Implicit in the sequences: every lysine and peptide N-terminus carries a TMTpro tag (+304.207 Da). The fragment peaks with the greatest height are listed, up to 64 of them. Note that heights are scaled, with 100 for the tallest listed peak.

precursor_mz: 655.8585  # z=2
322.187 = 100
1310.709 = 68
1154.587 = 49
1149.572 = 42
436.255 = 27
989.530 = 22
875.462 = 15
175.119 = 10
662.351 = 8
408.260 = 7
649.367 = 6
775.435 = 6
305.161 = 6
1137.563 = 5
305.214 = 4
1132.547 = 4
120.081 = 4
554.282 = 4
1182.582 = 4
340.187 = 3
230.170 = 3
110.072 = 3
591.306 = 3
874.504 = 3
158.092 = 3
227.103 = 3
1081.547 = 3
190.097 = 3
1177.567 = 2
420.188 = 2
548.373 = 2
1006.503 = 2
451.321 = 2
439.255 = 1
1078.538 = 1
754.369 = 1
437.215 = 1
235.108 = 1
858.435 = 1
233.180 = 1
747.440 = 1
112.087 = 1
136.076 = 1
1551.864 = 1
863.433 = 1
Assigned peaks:
175.119	y1
322.187	y2
437.215	y3
649.367	y5
875.462	y7
436.255	b1
662.351	b3
775.435	b4
874.504	b5
989.530	b6
158.092	y1-NH3
305.161	y2-NH3
420.188	y3-NH3
858.435	y7-NH3
408.260	a1
747.440	a4
1310.709	prec
227.103	internal PE
340.187	internal PEL
439.255	internal PELV
554.282	internal PELVD
112.087	R-NH3 immonium
120.081	F immonium
305.214	whole tag
Ranking:
  MPELVDFR 0.99
Calculated mass: 1309.7025 Da
Bonds covered: 6 of 7
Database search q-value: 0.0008
Source protein: Long-chain-fatty-acid--CoA ligase 1 (ACSL1, P33121)
Residues: 12-19
Residues the ladder does not order: P2-E3

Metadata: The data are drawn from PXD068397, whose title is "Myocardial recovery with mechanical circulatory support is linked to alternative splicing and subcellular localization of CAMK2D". The sample derives from Homo sapiens. Proteins were proteolysed with trypsin. The data come from Q Exactive HF-X. Fragments with a clear isotope pattern were recalculated as singly charged ions.